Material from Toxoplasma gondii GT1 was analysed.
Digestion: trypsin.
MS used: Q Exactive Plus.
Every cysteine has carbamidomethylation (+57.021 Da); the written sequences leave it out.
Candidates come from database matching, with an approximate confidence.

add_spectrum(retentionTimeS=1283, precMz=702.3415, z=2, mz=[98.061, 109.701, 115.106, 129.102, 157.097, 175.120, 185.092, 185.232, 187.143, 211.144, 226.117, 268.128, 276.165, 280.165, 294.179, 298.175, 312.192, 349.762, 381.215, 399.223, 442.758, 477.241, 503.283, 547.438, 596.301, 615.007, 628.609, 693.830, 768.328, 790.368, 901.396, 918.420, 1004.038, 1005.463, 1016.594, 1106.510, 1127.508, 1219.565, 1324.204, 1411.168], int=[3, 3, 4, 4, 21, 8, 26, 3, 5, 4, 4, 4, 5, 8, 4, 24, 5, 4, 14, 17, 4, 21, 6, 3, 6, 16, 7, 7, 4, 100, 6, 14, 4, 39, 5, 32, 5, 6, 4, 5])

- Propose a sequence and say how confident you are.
  SPLTSQPTDSSQR (firm)

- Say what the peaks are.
  a2	157.097
y1	175.120
b2	185.092
internal-PL	211.144
internal-QP	226.117
b3-18	280.165
internal-PLT-18	294.179
b3	298.175
internal-PLT	312.192
b4-18	381.215
b4	399.223
y4	477.241
b6-18	596.301
precursor-17(2+)	693.830
y7	790.368
y8-17	901.396
y8	918.420
y9	1005.463
y10	1106.510

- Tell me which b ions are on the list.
  b2, b3 and b4.

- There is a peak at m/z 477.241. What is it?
  The ion observed at m/z 477.241 is y4. It represents the last 4 residues (SSQR), charge 1+.

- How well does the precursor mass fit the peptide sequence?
  Calculation gives m/z 702.3417, hence an error of -0.3 ppm.